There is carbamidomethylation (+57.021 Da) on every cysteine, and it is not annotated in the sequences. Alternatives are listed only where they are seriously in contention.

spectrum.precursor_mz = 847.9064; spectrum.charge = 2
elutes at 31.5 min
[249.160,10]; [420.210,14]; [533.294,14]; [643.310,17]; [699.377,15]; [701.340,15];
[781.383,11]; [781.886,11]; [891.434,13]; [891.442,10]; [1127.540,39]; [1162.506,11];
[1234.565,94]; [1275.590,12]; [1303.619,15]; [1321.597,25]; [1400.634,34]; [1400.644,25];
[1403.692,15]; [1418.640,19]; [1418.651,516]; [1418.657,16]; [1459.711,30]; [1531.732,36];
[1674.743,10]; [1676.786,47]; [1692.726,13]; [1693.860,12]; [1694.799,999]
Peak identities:
y(11) 1303.619
y(12) 1418.657
y(13) 1531.732
b(7) 891.442
y(11)-H2O²⁺ 643.310
y(12)-H2O 1400.644
a(2) 249.160
ID: YLDQ[Deamidated]LEKIEENDGK, tentative, 55%; else something unlisted, tentative, 45%

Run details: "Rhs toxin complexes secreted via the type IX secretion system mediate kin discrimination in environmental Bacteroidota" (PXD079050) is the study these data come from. The specimen is from Chryseobacterium nematophagum. Conditions of this sample: material: culture supernatant (secreted proteins); time: overnight culture; extract: TCA precipitation. The digest was prepared with trypsin. What were the spectra measured on? timsTOF HT.